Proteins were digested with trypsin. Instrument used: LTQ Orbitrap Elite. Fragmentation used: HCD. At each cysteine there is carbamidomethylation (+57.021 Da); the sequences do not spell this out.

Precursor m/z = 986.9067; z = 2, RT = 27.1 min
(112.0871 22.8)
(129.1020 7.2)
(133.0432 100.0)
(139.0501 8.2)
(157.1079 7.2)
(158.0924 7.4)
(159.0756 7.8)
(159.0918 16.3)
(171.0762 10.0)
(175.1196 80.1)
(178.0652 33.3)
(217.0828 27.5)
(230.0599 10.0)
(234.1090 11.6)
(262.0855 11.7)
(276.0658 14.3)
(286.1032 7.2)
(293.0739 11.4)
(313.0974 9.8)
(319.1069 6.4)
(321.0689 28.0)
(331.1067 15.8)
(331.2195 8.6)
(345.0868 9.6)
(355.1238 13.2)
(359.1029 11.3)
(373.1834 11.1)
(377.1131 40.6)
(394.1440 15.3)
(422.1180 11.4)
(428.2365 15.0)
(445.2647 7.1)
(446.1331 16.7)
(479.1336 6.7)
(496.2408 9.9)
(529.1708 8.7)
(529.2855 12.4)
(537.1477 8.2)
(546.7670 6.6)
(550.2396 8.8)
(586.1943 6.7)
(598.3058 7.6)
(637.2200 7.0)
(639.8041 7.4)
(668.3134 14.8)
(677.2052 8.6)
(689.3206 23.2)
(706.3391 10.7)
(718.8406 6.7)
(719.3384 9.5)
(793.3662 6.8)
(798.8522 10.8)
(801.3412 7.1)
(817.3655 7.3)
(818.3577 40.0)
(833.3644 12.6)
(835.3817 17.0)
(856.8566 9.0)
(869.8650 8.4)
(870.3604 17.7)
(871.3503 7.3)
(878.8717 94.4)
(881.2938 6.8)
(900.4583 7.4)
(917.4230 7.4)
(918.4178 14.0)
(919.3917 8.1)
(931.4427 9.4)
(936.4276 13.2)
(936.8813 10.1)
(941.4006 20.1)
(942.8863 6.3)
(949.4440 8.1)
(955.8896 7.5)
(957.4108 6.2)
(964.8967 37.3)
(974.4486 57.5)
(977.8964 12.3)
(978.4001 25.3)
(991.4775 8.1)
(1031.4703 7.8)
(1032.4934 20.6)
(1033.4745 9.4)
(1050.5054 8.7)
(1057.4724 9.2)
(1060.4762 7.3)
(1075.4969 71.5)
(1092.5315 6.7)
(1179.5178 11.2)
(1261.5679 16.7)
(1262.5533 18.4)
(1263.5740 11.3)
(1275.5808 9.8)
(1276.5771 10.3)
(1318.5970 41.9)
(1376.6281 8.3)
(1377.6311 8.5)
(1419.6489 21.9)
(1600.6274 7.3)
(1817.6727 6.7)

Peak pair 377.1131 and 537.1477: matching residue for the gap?
The spacing comes out at 160.0346. That corresponds to cysteine (C) with carbamidomethylation, residue mass 160.0306.

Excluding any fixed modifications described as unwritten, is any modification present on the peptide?
None.

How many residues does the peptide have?
It has 16 residues.

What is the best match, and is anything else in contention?
TDCCTGWTGVECTNRR, probability 0.99

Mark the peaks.
175.12 → y1
331.22 → y2
445.26 → y3
706.34 → y5
835.38 → y6
991.48 → y8
496.24 → y8(2+)
1092.53 → y9
546.77 → y9(2+)
639.80 → y10(2+)
668.31 → y11(2+)
718.84 → y12(2+)
798.85 → y13(2+)
878.87 → y14(2+)
217.08 → b2
377.11 → b3
537.15 → b4
881.29 → b7
157.11 → y1-H2O
158.09 → y1-NH3
428.24 → y3-NH3
529.29 → y4-NH3
689.32 → y5-NH3
817.37 → y6-H2O
818.36 → y6-NH3
917.42 → y7-NH3
974.45 → y8-NH3
1075.50 → y9-NH3
1261.57 → y10-NH3
1318.60 → y11-NH3
1419.65 → y12-NH3
869.87 → y14-H2O(2+)
870.36 → y14-NH3(2+)
359.10 → b3-H2O
677.21 → b6-H2O
977.90 → precursor-H2O(2+)
978.40 → precursor-NH3(2+)
159.08 → TG internal
262.09 → CT internal
276.07 → DC internal
293.07 → CC-CO internal
319.11 → CTG internal
321.07 → CC internal
422.12 → CCT internal
112.09 → R-NH3 immonium
133.04 → C(cam) immonium
159.09 → W immonium
719.34 → y12(2+) iso1

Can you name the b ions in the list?
b2, b3, b4 and b7.

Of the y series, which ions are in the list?
y1, y2, y3, y5, y6, y8, y9, y10, y11, y12, y13 and y14.